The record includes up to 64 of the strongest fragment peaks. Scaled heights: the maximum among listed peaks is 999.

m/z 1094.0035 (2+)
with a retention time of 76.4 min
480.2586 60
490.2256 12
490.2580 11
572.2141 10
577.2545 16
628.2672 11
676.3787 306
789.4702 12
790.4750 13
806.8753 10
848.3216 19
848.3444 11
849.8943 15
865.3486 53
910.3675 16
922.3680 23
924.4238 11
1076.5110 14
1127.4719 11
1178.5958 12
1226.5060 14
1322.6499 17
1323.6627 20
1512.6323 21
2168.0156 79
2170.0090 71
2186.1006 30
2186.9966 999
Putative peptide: VNEFSC(cam)GAGSTQC(cam)IPVFWK 0.90
PTMs: carbamidomethylation on C6 and carbamidomethylation on C13 | Elemental formula: C97H143N25O29S2 | Calculated monoisotopic mass: 2185.9925 Da | Error: -0.0 ppm | Share of listed intensity explained: 81% | Backbone bonds with an ion: 7 of 18 | Observed mass: 2185.992 Da | Order not fixed by the main ion series: V1-F4, C6-A8, T11-I14, P15-V16, F17-K19
Fragment ions: y3 (480.2586), b4 (490.2256), b5 (577.2545), y5 (676.3787), b8-17 (848.3216), b8 (865.3486), b9 (922.3680), y9 (1178.5958), y11 (1322.6499), y11 M+1 (1323.6627), precursor (2186.9966)

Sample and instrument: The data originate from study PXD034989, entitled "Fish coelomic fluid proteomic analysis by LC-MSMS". Proteins were cut into peptides with trypsin. Mass spectrometer: timsTOF Pro.